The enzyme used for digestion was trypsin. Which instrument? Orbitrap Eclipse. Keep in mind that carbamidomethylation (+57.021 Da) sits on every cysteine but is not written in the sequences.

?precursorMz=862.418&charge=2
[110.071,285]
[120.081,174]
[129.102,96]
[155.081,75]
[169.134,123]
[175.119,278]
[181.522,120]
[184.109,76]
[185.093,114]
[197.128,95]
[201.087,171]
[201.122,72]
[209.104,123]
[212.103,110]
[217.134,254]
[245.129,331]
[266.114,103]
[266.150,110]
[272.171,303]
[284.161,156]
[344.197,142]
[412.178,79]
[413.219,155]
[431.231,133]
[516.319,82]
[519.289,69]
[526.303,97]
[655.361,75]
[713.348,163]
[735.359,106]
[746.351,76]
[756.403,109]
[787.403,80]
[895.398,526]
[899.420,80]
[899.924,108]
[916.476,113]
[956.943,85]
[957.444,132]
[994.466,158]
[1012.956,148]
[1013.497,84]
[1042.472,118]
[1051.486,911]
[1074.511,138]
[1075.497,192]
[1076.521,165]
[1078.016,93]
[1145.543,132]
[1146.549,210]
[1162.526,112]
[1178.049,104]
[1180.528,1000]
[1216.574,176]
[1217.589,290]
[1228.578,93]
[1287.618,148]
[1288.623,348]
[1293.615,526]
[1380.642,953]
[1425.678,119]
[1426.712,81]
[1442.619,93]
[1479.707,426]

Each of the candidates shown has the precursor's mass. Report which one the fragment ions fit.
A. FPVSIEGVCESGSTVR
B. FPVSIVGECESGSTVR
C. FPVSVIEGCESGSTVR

The answer is A.

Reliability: 99%
Annotated peaks:
120.081: immonium F
169.134: int PV-CO
175.119: y1
197.128: int PV
201.122: int SI
217.134: a2
245.129: b2
266.150: int PVS-H2O
284.161: int PVS
344.197: b3
413.219: b4-H2O
431.231: b4
519.289: y5
526.303: b5-H2O
735.359: y7
895.398: y8
994.466: y9
1051.486: y10
1162.526: y11-H2O
1180.528: y11
1293.615: y12
1380.642: y13
1479.707: y14